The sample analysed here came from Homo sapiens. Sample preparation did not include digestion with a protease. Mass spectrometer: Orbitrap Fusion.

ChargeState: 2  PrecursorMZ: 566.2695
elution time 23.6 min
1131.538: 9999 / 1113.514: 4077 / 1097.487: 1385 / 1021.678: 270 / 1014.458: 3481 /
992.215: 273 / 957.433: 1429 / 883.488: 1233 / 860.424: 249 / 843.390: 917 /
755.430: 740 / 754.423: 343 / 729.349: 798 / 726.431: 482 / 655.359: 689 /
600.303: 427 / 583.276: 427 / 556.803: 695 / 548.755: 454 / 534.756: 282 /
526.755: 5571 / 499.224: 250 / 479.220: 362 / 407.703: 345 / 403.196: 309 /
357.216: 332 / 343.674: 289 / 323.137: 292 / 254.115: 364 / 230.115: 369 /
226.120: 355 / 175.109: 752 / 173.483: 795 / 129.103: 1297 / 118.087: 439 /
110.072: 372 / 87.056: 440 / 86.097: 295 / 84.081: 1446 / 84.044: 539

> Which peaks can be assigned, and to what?
118.09 = y1 | 175.11 = y2 | 403.20 = y4 | 357.22 = b3 | 600.30 = b5 | 729.35 = b6 | 843.39 = b7 | 957.43 = b8 | 479.22 = b8++ | 1014.46 = b9 | 583.28 = b5-NH3 | 1131.54 = prec | 84.04 = Imm-E-H2O | 84.08 = Imm-K-NH3 | 86.10 = Imm-L/I | 87.06 = Imm-N

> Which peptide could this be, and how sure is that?
KIDENENNGV, very high

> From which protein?
DDB1- and CUL4-associated factor 8 (DCAF8, Q5TAQ9), residues 363 to 372.